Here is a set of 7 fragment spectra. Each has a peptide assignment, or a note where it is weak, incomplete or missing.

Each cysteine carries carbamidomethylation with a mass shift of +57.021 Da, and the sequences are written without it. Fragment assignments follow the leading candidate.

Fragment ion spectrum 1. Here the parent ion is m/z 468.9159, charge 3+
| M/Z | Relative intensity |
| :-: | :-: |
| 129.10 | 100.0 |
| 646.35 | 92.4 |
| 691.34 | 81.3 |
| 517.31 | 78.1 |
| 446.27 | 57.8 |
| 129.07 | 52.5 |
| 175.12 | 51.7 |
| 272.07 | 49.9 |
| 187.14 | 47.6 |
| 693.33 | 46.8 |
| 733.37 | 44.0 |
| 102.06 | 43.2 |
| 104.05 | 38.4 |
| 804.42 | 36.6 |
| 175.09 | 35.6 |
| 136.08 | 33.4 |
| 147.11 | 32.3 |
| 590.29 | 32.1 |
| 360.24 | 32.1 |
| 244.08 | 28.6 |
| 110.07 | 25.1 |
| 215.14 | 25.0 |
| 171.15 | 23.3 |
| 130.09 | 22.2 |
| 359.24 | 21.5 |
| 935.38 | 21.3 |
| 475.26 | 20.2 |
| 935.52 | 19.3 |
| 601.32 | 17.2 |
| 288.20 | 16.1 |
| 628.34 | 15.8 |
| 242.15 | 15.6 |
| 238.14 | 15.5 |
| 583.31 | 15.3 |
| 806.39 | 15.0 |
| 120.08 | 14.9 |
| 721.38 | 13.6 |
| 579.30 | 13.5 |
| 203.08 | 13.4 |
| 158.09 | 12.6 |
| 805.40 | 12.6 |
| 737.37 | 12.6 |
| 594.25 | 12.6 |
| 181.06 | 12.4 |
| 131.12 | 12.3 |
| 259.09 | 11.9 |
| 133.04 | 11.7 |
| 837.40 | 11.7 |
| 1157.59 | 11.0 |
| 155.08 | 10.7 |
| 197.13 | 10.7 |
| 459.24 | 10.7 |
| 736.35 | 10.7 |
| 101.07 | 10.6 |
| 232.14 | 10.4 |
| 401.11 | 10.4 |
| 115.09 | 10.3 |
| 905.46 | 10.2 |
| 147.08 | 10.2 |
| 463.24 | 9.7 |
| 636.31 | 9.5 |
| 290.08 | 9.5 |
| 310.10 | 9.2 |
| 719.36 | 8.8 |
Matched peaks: 102.06 -> imm. E; 158.09 -> y1-NH3; 175.12 -> y1; 232.14 -> y2; 238.14 -> y4^2; 360.24 -> y3; 463.24 -> p-NH3^3; 475.26 -> y4; 583.31 -> b5-H2O; 590.29 -> y5; 601.32 -> b5; 691.34 -> y6; 804.42 -> y7; 905.46 -> y8
Sequence: KEEITITN(deam)DKGR
Reliability: 99%
Matched intensity: 24%

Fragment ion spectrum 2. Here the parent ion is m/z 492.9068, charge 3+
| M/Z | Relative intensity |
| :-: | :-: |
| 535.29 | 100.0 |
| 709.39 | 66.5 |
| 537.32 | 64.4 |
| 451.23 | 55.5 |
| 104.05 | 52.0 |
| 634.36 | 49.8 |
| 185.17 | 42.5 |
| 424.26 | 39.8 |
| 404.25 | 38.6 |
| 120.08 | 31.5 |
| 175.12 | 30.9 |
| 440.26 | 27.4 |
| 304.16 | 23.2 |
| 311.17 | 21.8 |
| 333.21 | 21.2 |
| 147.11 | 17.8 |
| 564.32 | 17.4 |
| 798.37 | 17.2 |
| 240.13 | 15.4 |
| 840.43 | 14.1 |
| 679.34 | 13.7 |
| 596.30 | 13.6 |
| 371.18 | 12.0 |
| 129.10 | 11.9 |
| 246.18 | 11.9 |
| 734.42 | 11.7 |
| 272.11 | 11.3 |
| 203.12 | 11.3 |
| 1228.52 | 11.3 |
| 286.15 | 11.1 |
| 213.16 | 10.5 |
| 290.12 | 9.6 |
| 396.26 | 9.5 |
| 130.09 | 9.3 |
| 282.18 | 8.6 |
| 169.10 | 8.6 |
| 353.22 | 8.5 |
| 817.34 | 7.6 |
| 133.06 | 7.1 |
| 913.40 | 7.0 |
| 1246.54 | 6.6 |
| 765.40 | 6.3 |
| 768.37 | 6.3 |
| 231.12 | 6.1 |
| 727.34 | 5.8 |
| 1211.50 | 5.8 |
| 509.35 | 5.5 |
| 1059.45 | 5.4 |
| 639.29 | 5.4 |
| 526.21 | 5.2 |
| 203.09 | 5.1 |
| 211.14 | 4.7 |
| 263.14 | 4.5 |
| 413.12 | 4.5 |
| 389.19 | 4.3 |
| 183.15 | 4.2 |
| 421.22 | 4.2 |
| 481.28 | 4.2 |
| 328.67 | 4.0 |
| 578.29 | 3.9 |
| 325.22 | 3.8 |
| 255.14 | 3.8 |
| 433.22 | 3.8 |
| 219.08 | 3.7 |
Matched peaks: none
Sequence: no peptide assigned

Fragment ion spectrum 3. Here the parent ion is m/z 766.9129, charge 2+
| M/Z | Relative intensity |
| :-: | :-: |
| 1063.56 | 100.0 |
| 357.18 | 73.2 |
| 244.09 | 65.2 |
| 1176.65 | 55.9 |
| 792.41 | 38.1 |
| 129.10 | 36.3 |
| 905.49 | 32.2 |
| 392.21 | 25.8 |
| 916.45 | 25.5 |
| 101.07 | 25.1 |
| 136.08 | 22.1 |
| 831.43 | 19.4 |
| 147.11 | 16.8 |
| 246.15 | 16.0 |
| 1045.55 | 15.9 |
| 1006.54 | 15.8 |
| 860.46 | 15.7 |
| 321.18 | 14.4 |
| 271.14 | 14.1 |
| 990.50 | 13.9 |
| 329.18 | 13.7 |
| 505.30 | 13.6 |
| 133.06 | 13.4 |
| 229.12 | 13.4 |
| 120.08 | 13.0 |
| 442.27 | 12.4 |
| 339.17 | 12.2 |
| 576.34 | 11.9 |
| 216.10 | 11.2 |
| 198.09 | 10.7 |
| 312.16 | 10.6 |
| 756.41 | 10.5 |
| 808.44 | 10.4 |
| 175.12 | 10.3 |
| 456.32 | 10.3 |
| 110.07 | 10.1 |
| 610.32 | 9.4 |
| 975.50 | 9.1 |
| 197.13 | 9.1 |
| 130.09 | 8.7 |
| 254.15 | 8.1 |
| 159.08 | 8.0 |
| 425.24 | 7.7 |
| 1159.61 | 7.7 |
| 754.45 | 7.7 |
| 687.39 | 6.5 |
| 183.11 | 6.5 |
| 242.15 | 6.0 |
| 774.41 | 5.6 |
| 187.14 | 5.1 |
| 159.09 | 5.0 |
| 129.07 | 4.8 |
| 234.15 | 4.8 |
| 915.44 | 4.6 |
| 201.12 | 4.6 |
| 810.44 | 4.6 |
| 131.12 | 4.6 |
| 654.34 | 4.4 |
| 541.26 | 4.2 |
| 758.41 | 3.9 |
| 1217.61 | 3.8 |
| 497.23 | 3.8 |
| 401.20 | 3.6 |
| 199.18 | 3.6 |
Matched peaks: 101.07 -> imm. Q; 129.10 -> y1-H2O; 130.09 -> y1-NH3; 147.11 -> y1; 159.08 -> internal GT; 201.12 -> a2; 216.10 -> internal N(deam)Q-CO; 229.12 -> b2; 234.15 -> y2; 242.15 -> internal QI; 244.09 -> internal N(deam)Q; 321.18 -> y3; 329.18 -> a3; 339.17 -> b3-H2O; 357.18 -> b3; 392.21 -> y4; 401.20 -> internal ISEA; 505.30 -> y5; 576.34 -> y6; 610.32 -> b6-H2O; 792.41 -> y8; 810.44 -> b8-H2O; 905.49 -> y9; 1006.54 -> y10; 1045.55 -> y11-H2O; 1063.56 -> y11; 1176.65 -> y12
Sequence: IN(deam)QIGTISEAIASSK
Reliability: 98%
Matched intensity: 64%

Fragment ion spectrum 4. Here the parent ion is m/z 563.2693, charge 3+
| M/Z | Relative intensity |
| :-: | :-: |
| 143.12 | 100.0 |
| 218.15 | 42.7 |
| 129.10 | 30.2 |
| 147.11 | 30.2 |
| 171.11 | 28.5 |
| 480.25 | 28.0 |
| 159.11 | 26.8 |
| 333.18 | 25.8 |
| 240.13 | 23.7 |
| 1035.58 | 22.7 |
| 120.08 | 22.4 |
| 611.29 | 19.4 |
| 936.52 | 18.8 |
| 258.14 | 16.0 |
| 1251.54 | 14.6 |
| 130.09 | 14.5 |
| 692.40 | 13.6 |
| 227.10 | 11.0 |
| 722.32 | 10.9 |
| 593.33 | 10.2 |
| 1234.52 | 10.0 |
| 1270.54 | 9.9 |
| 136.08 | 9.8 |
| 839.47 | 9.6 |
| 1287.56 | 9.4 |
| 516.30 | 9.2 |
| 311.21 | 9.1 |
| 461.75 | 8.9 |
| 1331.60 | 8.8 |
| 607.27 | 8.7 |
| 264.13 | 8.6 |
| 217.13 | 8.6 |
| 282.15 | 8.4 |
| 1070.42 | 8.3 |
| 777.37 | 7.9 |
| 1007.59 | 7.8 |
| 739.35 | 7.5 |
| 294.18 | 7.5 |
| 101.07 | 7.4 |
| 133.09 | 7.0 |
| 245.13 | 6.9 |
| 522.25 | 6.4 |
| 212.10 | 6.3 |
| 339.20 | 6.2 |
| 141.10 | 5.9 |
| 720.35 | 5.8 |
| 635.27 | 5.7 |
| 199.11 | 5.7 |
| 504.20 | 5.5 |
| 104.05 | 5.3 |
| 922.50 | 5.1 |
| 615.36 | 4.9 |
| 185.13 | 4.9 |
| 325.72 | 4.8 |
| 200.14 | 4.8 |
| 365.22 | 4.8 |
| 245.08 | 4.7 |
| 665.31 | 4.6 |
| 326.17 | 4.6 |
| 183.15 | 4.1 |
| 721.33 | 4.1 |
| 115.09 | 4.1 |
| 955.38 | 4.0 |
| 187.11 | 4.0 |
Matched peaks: 101.07 -> imm. Q; 104.05 -> imm. M; 120.08 -> imm. F; 129.10 -> y1-H2O; 130.09 -> y1-NH3; 143.12 -> a2; 147.11 -> y1; 159.11 -> internal SV-CO; 171.11 -> b2; 187.11 -> internal SV; 200.14 -> y2-H2O; 218.15 -> y2; 240.13 -> b3-H2O; 258.14 -> b3; 333.18 -> y3; 339.20 -> b4-H2O; 480.25 -> y4; 607.27 -> b6; 611.29 -> y5; 720.35 -> b7; 721.33 -> y6-H2O; 722.32 -> y6-NH3; 739.35 -> y6; 1234.52 -> y10; 1331.60 -> y11
Sequence: GLSVPELTQQMFDAK and an aluminium ion in place of three protons (+23.958 Da), position not fixed by the fragments
Reliability: 90%

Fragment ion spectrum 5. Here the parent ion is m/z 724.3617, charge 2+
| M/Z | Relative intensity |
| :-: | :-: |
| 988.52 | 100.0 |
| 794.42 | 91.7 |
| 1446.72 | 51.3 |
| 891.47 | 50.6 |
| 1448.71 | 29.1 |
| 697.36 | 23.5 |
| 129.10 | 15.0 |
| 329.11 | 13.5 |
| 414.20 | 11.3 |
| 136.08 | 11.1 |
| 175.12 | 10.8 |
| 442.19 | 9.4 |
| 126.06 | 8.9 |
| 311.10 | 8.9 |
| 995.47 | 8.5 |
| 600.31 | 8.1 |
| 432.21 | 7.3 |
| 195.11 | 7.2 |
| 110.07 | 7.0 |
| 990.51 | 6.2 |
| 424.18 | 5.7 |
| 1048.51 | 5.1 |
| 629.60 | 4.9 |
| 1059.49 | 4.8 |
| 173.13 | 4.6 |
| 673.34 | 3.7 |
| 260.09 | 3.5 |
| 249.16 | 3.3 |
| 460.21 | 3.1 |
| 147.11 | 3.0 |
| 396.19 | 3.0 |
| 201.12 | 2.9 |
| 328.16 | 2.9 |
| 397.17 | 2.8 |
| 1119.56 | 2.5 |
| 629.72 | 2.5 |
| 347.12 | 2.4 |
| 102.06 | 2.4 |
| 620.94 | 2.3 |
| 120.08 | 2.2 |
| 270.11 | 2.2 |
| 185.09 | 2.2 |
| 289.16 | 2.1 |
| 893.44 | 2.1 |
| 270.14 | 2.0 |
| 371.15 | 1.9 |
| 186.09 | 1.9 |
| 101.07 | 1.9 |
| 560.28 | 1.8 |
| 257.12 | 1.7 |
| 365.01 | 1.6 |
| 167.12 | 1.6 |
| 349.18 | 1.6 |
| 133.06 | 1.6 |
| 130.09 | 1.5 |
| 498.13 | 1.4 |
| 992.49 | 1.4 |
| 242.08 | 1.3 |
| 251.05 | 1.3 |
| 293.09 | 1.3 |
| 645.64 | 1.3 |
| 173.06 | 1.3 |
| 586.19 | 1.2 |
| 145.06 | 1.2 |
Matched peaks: 101.07 -> imm. Q; 129.10 -> y1-H2O; 130.09 -> y1-NH3; 145.06 -> a2; 147.11 -> y1; 167.12 -> internal PP-CO; 173.06 -> b2; 173.13 -> internal SL-CO; 195.11 -> internal PP; 201.12 -> internal SL; 242.08 -> b3-H2O; 260.09 -> b3; 329.11 -> b4-H2O; 347.12 -> b4; 432.21 -> a5; 442.19 -> b5-H2O; 460.21 -> b5; 600.31 -> y5; 697.36 -> y6; 794.42 -> y7; 891.47 -> y8; 988.52 -> y9
Sequence: N(deam)GSSLPPPPPQNNK
Reliability: 99%
Matched intensity: 61%

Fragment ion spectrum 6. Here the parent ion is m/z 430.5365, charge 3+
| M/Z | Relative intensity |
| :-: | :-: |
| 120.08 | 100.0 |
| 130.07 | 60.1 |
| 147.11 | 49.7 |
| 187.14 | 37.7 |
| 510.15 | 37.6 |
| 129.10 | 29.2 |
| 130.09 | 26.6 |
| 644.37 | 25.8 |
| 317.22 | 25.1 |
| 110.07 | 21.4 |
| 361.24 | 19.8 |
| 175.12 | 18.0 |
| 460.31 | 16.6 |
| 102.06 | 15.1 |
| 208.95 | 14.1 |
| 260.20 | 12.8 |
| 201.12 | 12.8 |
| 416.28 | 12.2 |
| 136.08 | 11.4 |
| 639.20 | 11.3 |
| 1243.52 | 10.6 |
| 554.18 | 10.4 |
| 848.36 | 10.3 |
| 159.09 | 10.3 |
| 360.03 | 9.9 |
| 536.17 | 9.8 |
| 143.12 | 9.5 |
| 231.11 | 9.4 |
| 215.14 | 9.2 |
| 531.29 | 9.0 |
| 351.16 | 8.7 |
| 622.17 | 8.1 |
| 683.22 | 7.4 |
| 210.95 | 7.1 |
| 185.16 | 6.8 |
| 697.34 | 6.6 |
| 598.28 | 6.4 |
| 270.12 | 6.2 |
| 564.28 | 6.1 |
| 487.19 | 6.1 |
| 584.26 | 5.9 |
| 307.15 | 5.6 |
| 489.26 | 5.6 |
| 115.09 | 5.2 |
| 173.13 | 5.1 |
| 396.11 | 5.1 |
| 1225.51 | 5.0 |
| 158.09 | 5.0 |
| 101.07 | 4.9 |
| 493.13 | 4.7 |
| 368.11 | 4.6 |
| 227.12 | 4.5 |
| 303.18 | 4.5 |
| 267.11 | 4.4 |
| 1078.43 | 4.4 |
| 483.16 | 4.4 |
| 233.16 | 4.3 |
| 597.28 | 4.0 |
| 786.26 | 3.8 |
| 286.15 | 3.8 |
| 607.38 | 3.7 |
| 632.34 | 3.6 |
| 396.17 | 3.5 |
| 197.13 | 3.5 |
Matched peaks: 102.06 -> imm. E; 120.08 -> imm. F; 129.10 -> y1-H2O; 130.09 -> y1-NH3; 147.11 -> y1; 260.20 -> y2; 361.24 -> y3; 460.31 -> y4; 536.17 -> b5-H2O; 554.18 -> b5; 607.38 -> y5; 683.22 -> b6
Sequence: TNAENEFVTIK, carrying an aluminium ion in place of three protons (+23.958 Da) at an undetermined site
Reliability: 90%

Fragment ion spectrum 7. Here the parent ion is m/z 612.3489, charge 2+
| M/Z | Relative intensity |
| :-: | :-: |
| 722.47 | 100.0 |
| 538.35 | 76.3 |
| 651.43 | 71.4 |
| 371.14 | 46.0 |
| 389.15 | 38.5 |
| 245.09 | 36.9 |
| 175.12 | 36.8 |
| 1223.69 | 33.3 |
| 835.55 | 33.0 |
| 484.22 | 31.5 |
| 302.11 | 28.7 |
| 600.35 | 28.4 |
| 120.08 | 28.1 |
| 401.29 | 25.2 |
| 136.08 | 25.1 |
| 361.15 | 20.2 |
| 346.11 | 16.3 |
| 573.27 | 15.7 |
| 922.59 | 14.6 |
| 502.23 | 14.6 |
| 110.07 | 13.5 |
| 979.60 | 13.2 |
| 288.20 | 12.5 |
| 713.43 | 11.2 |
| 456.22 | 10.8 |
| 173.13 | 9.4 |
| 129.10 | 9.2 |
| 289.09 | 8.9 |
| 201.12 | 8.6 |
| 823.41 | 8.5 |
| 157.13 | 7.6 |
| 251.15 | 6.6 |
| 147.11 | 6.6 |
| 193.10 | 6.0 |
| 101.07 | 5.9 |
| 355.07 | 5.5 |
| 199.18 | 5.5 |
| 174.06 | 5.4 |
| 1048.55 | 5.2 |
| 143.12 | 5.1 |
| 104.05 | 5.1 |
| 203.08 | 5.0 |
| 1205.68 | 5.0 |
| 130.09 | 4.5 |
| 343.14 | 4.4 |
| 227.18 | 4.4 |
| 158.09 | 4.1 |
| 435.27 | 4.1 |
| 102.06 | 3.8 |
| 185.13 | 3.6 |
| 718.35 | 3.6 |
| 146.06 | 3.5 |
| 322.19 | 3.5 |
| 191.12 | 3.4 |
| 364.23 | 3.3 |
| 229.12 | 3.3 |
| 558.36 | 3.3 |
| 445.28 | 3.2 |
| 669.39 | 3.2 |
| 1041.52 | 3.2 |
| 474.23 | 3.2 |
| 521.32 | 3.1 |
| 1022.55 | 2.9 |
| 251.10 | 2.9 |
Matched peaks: 110.07 -> imm. H; 120.08 -> imm. F; 157.13 -> internal LA-CO; 158.09 -> y1-NH3; 173.13 -> internal SL-CO; 175.12 -> y1; 185.13 -> internal LA; 199.18 -> internal LL-CO; 201.12 -> internal SL; 227.18 -> internal LL; 245.09 -> b2; 251.15 -> internal LH; 288.20 -> y2; 302.11 -> b3; 322.19 -> internal ALH; 361.15 -> a4; 364.23 -> internal LHL; 371.14 -> b4-H2O; 389.15 -> b4; 401.29 -> y3; 435.27 -> internal LALH; 474.23 -> a5; 484.22 -> b5-H2O; 502.23 -> b5; 521.32 -> y4-NH3; 538.35 -> y4; 573.27 -> b6; 651.43 -> y5; 722.47 -> y6; 823.41 -> b8; 835.55 -> y7; 922.59 -> y8; 979.60 -> y9; 1223.69 -> p
Sequence: FN(-nh3)GSLALHLLR
Reliability: 75%

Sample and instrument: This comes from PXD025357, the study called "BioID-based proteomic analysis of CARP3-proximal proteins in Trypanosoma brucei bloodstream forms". The sample was prepared from Trypanosoma brucei. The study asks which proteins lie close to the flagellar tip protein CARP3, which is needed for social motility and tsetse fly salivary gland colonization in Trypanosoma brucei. Peptides were produced with trypsin as the protease. The data come from Q Exactive. Fragment peaks have been charge-reduced to 1+ wherever their charge could be determined.